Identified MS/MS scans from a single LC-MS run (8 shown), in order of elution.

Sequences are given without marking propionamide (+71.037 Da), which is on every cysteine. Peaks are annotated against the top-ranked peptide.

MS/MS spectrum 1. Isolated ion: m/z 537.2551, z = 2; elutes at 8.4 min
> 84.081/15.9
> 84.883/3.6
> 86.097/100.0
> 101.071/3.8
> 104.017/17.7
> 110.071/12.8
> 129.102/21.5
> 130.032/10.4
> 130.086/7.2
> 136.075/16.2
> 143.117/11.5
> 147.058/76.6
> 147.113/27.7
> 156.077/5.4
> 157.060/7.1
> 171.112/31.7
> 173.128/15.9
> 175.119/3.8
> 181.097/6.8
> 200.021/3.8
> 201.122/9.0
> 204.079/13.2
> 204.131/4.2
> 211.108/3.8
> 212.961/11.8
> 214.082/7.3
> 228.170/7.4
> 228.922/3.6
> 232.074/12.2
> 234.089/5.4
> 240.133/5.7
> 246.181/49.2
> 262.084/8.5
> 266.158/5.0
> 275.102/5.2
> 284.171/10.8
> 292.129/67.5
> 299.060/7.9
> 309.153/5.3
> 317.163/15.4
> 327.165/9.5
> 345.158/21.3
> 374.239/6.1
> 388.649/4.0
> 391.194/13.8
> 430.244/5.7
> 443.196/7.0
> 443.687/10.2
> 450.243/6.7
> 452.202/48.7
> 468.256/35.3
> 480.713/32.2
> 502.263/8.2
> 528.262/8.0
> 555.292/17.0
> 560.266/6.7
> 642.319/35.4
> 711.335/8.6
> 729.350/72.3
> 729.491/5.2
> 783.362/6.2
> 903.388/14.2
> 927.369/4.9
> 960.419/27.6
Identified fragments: imm. K-NH3 84.081, imm. L/I 86.097, imm. H 110.071, y1-H2O 129.102, y1-NH3 130.086, a2 143.117, y1 147.113, b2 171.112, int(GC-CO) 204.079, int(GC) 232.074, int(CS-CO) 234.089, int(CS) 262.084, y2-H2O 266.158, y2 284.171, a3 317.163, b3 345.158, y8-H2O^2 443.196, y8-NH3^2 443.687, y4-H2O 450.243, y8^2 452.202, y4 468.256, y9^2 480.713, y5 555.292, y6 642.319, y7-H2O 711.335, y7 729.350, y8 903.388, y9 960.419
Leading candidate: LGCSSSPSHK
P(correct): 99%

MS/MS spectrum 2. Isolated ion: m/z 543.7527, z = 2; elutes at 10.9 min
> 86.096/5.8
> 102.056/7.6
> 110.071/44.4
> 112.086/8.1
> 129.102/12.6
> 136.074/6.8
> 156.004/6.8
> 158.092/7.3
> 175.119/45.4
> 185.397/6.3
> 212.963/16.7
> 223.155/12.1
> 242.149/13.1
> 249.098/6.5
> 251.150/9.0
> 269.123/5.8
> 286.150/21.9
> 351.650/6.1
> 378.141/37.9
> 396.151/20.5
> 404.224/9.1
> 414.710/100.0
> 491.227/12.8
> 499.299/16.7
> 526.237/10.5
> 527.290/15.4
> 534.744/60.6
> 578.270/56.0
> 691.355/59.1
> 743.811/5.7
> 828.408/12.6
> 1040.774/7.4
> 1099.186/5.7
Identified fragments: imm. L/I 86.096, a1 102.056, imm. H 110.071, imm. R-NH3 112.086, y1-NH3 158.092, y1 175.119, int(HL-CO) 223.155, int(HL) 251.150, y2-NH3 286.150, b3-H2O 378.141, b3 396.151, y3 404.224, y6^2 414.710, b4-H2O 491.227, precursor-H2O^2 534.744, y4 578.270, y5 691.355, y6 828.408
Leading candidate: EEHLCTQR
P(correct): 99%

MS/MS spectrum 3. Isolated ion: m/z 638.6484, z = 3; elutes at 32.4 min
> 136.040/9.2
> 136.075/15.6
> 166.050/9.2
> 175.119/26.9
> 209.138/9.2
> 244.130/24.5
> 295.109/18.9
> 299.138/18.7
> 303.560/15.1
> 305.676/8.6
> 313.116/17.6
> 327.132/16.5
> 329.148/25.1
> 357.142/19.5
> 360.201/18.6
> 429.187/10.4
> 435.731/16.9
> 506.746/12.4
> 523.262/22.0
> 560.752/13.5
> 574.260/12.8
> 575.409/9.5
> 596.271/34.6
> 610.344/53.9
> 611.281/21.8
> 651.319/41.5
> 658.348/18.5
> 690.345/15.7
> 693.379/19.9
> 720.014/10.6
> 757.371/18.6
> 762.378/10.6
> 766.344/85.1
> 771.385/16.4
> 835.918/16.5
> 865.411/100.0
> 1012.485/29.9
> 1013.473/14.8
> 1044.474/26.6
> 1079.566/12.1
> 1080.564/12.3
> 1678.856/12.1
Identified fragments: imm. Y 136.075, y1 175.119, b3 244.130, y6^2 305.676, int(YQH) 429.187, y8^2 435.731, y6 610.344, y13-CH4SO^2 658.348, y13^2 690.345, y7-CH4SO 693.379, y7 757.371, b7 771.385, y15^2 835.918, b10 1044.474, y11-CH4SO 1079.566, y11-CH4SO isotope 1080.564
Leading candidate: SGVYQHVSGEIM(ox)GGHAIR
P(correct): 90%

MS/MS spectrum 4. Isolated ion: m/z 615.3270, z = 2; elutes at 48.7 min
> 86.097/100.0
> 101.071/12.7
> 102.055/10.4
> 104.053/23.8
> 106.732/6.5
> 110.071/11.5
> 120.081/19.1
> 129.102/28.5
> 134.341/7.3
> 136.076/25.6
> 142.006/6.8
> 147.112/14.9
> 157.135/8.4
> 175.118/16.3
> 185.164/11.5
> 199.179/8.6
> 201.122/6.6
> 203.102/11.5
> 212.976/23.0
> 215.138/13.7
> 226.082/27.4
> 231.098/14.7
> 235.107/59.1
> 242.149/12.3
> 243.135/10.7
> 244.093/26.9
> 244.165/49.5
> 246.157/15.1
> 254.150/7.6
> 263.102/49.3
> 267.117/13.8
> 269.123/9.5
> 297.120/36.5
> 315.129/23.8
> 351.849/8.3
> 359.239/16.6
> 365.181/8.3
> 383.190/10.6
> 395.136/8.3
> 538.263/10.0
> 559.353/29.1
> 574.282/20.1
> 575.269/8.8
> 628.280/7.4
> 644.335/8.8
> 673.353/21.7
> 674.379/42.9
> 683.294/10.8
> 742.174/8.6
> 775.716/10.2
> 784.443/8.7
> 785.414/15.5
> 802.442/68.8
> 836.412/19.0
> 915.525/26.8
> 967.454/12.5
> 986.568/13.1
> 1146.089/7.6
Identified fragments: imm. L/I 86.097, imm. Q 101.071, a1 102.055, y1 175.118, int(TV) 201.122, b2-H2O 226.082, int(LQ) 242.149, b2 244.093, y2 246.157, b3-H2O 297.120, b3 315.129, y3 359.239, b5-H2O 538.263, y5 559.353, y6 674.379, y7-H2O 784.443, y7-NH3 785.414, y7 802.442, y8 915.525, y9 986.568
Leading candidate: ENALQDTVLAR
P(correct): 99%
Likely co-fragmented peptide: DFMYVSQDPK [z=2] - y1 147.112, y2 244.165, b2 263.102, y5 574.282, y6 673.353, y7 836.412, y8 967.454

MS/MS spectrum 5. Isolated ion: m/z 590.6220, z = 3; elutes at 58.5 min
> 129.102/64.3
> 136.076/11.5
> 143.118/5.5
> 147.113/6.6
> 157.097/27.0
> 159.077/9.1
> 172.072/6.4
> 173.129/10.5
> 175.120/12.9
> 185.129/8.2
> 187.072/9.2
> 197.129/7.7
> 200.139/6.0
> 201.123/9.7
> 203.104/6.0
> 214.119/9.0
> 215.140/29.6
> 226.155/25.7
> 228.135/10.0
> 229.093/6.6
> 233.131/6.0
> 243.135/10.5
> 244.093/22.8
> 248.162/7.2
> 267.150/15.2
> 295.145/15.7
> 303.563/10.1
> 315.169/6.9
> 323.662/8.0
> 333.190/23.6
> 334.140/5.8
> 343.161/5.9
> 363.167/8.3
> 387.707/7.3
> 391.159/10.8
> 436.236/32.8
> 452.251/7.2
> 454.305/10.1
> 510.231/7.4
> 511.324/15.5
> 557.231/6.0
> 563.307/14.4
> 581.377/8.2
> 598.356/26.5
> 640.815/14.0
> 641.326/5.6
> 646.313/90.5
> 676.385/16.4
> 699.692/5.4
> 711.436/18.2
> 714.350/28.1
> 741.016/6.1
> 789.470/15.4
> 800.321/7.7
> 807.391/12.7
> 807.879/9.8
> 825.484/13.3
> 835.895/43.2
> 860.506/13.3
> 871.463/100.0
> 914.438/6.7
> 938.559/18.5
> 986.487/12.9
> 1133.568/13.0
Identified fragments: a2 129.102, b2 157.097, int(AS) 159.077, y1 175.120, int(GE) 187.072, b3 214.119, int(PK) 226.155, int(GGE) 244.093, int(FF-CO) 267.150, int(FF) 295.145, a4 315.169, y6^2 323.662, y3 333.190, int(GEF) 334.140, b4 343.161, y7^2 387.707, int(GGEF) 391.159, y8^2 436.236, y11^2 640.815, y6 646.313, y12^2 714.350, y14^2 807.391, y15^2 835.895, y8 871.463, y9 986.487, y10 1133.568
Leading candidate: VGGEFFFDPKPTDASR
P(correct): 99%
Likely co-fragmented peptide: NGGLGHM(ox)NIALLSDLTK [z=3] - y1 147.113, b2 172.072, b3 229.093, y2 248.162, y5 563.307, y6 676.385, y7 789.470, y8 860.506

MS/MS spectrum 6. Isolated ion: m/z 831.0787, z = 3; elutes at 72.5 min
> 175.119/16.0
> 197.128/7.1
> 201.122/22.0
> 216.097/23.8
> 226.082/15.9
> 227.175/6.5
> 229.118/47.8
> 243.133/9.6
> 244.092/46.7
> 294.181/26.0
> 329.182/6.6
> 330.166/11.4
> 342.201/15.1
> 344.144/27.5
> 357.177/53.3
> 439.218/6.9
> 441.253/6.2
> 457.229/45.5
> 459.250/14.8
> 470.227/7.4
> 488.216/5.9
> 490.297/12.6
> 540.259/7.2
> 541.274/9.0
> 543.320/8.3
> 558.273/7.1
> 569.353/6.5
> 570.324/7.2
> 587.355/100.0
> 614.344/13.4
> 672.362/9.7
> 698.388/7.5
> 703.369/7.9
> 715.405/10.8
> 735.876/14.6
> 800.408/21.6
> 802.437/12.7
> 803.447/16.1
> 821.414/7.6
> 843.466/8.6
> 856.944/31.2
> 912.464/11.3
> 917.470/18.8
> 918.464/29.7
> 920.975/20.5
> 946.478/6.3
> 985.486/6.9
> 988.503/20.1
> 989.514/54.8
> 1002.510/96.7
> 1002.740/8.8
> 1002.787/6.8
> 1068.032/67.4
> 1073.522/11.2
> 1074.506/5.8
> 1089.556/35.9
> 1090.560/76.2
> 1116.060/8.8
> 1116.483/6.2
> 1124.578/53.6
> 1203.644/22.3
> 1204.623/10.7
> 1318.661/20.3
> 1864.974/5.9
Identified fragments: y1 175.119, a2 216.097, b2-H2O 226.082, b2 244.092, a3 329.182, b3 357.177, b4 488.216, y10^2 614.344, y6-NH3 698.388, y6 715.405, y12^2 735.876, y13^2 800.408, y7 843.466, y14^2 856.944, y15-NH3^2 912.464, y15^2 920.975, y16^2 1002.510, y17^2 1068.032, y18-NH3^2 1116.060, y18^2 1124.578
Leading candidate: NELMYQLEQDRDLQAVLQER
P(correct): 99%

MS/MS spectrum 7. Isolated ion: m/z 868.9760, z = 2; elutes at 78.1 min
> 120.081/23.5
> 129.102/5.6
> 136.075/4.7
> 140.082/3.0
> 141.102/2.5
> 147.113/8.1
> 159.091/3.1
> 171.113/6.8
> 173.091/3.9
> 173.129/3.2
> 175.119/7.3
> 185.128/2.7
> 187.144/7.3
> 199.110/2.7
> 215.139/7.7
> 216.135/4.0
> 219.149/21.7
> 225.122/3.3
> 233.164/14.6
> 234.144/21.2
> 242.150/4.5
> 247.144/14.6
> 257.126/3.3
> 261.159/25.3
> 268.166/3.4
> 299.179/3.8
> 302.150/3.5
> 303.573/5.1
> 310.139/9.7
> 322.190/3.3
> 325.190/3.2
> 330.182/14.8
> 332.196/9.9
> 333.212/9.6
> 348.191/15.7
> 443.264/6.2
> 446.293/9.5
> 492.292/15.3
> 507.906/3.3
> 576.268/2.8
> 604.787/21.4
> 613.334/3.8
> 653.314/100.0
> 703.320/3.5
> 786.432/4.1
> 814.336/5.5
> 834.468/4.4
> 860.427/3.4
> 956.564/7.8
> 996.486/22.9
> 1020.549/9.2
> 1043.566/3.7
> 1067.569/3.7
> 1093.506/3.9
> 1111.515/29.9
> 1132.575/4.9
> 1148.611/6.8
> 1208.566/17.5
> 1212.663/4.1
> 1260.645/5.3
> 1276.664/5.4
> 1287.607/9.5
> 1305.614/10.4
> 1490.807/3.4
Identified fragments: imm. F 120.081, y1-H2O 129.102, y1 147.113, imm. W 159.091, y2-H2O 216.135, a2 219.149, y2 234.144, b2 247.144, b3-H2O 330.182, y3 333.212, b3 348.191, b4-H2O 443.264, y4 446.293, y13-H2O^2 786.432, y7 834.468, y8 1020.549, y9 1148.611, y10-CH4SO 1212.663, y10 1276.664, y12 1490.807
Leading candidate: FVTLQQWM(ox)LQLVSK
P(correct): 99%

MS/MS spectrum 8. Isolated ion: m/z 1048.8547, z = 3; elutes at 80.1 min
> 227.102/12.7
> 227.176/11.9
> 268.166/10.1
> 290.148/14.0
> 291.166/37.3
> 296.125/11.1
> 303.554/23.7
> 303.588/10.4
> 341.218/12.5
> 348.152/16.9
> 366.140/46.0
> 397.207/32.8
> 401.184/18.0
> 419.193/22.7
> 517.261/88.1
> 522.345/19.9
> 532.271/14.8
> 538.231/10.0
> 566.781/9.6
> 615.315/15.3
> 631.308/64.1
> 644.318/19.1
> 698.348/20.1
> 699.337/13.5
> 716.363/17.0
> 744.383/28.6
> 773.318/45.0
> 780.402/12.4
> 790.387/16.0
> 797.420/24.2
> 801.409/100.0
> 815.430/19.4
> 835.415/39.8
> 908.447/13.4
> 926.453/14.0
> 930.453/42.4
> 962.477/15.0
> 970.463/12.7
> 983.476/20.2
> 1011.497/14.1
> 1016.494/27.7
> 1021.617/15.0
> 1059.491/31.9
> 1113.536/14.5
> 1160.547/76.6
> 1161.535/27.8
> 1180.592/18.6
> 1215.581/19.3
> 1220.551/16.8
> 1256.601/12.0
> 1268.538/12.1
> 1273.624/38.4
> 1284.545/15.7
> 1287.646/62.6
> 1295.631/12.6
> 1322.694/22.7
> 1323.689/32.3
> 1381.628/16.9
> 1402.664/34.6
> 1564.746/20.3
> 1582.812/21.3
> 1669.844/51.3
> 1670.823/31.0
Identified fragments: int(PE) 227.102, int(PGL) 268.166, int(AFA) 290.148, y3 291.166, b3 348.152, int(PGLE) 397.207, b4-H2O 401.184, b4 419.193, y5 517.261, b5 532.271, b6-H2O 615.315, y6 631.308, b7-H2O 716.363, y7 744.383, y8 801.409, b8-H2O 815.430, y16^2 835.415, y9 930.453, b9 962.477, y10 1059.491, y11 1160.547, y24^2 1256.601, y12 1273.624, y13 1402.664, y16 1669.844
Leading candidate: EAFALTTVETGIQNPGLELTEEGINPEGSK
P(correct): 99%

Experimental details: The origin of the sample is Bos taurus. The sample: strain: German Holstein; material: kidney cortex and medulla; medium: total mixed ration, 15% crude protein. enzyme=trypsin. Spectrometer: Q Exactive HF.